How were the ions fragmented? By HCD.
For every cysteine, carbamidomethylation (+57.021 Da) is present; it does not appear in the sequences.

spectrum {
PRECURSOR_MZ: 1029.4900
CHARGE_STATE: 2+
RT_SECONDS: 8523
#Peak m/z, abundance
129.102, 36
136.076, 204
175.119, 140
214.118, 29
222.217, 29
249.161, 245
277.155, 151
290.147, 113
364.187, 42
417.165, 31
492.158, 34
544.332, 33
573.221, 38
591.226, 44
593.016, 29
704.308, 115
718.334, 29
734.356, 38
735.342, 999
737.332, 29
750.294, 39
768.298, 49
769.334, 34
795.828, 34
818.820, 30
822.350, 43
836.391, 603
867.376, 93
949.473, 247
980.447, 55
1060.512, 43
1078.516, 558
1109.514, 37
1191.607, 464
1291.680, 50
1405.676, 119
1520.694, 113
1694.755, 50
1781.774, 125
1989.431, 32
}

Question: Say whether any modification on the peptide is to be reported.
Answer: Yes. Present: deamidation on N17.

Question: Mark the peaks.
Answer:
175.119,y1 +R
290.147,y2 +N(+0.98)
735.342,y6
836.391,y7 +T
949.473,y8 +L
1078.516,y9 +E
1191.607,y10 +I
1405.676,y12 +DV
277.155,b2 +LY
364.187,b3 +S
768.298,b7
867.376,b8 +V
980.447,b9 +I
1109.514,b10 +E
1060.512,y9-H2O
750.294,b7-H2O
249.161,a2
136.076,immonium Y

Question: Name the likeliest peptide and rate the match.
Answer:
1) LYSSSDDVIELTPSNFN(+0.98)R, probability 98%

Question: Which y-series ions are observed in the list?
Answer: y1, y2, y6, y7, y8, y9, y10 and y12.

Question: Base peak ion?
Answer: For m/z 735.342, the assignment is y6: the last 6 residues (PSNFNR), charge 1+.